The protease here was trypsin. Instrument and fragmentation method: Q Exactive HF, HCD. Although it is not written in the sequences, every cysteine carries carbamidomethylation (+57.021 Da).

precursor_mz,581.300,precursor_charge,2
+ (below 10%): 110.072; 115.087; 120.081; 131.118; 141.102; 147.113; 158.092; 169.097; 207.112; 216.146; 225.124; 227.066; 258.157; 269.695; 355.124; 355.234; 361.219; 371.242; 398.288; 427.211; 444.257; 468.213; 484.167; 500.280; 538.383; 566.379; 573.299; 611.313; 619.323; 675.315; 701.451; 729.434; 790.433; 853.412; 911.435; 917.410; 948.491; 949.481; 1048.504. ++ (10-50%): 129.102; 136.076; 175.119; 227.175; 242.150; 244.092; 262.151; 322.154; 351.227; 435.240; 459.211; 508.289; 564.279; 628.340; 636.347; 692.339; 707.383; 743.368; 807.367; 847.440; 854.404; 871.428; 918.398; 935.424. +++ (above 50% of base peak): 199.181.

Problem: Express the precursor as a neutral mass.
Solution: In daltons, 1160.585, from (m/z − 1.00728) × 2.

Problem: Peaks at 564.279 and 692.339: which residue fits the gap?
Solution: Observed 128.060, residue mass 128.059, matched to glutamine (Q).

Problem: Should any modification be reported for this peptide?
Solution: Yes (oxidation on M8).

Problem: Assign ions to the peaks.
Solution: 175.119 is y1 +R, 322.154 is y2 +M[Oxidation], 435.240 is y3 +L, 564.279 is y4 +E, 692.339 is y5 +Q, 807.367 is y6 +D, 935.424 is y7 +Q, 468.213 is y7++, 1048.504 is y8 +L, 227.175 is b2 +LL, 355.234 is b3 +Q, 158.092 is y1-NH3, 258.157 is y2-CH4SO, 371.242 is y3-CH4SO, 500.280 is y4-CH4SO, 628.340 is y5-CH4SO, 675.315 is y5-NH3, 743.368 is y6-CH4SO, 871.428 is y7-CH4SO, 917.410 is y7-H2O, 918.398 is y7-NH3, 459.211 is y7-H2O++, 199.181 is a2, 242.150 is int. LQ, 244.092 is int. QD

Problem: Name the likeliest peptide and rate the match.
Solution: LLQDQELM[Oxidation]R, 99%
Another precursor seems to contribute: RKLPAYTGM[Oxidation]AQFVSR/3 at m/z 580.98, with 262.151 is y2, 361.219 is y3, 398.288 is b3, 508.289 is y4, 566.379 is b5, 636.347 is y5, 707.383 is y6, 911.435 is y8